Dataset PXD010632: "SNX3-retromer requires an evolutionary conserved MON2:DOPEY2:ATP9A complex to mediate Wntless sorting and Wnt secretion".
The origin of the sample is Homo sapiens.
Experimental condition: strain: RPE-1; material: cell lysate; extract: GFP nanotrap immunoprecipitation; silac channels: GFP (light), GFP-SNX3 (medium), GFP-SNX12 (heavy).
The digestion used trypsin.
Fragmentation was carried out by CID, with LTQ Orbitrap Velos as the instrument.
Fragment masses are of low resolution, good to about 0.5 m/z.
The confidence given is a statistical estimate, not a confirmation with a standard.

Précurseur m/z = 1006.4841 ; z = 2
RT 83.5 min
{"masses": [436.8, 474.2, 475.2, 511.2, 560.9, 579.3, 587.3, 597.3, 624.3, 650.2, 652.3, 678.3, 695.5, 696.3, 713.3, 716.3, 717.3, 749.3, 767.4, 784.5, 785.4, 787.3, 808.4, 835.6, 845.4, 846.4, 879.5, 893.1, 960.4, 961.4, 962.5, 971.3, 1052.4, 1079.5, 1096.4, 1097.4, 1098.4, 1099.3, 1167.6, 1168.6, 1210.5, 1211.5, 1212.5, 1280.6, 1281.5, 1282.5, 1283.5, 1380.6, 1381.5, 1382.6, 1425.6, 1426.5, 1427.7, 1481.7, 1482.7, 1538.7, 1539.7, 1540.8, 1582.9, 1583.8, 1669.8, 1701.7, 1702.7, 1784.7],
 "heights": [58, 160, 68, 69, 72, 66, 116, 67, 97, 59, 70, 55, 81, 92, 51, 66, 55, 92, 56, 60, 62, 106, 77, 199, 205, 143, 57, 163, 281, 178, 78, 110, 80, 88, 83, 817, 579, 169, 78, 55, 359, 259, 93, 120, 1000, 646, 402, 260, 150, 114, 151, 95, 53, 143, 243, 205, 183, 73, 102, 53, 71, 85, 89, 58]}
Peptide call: NLDSTTVAIHDEEIYC[+57.0215]K[+4.0251] (firm)
Theoretical neutral mass: 2010.9506 Da | Source protein: Cysteine and glycine-rich protein 2 (CSRP2, Q16527) | Location: 43-59 | Species: Homo sapiens
Peak labels:
- y10+, 1281.5
- y8+, 1097.4
- y10+ 13C, 1282.5
- y8+ 13C, 1098.4
- y9+, 1210.5
- y7+, 960.4
- y11+, 1380.6
- y9+ 13C, 1211.5
- y6+, 845.4
- b14+, 1538.7
- y14++, 835.6
- b14+ 13C, 1539.7
- y7+ 13C, 961.4
- y15++, 893.1
- y3+, 474.2
- b13+, 1425.6
- y11+ 13C, 1381.5
- y12+, 1481.7
- y6+ 13C, 846.4
- y4+, 587.3
- y13+, 1582.9
- b13+ 13C, 1426.5
- b15+ 13C, 1702.7
- y8-H2O+, 1079.5
- b15+, 1701.7
- b10+, 1052.4
- b11+, 1167.6
- y14+, 1669.8
- y3+ 13C, 475.2
- y5+, 716.3
- b8-NH3+, 785.4
- y15+, 1784.7
- b11+ 13C, 1168.6
- y13+ 13C, 1583.8
- b7-H2O+, 713.3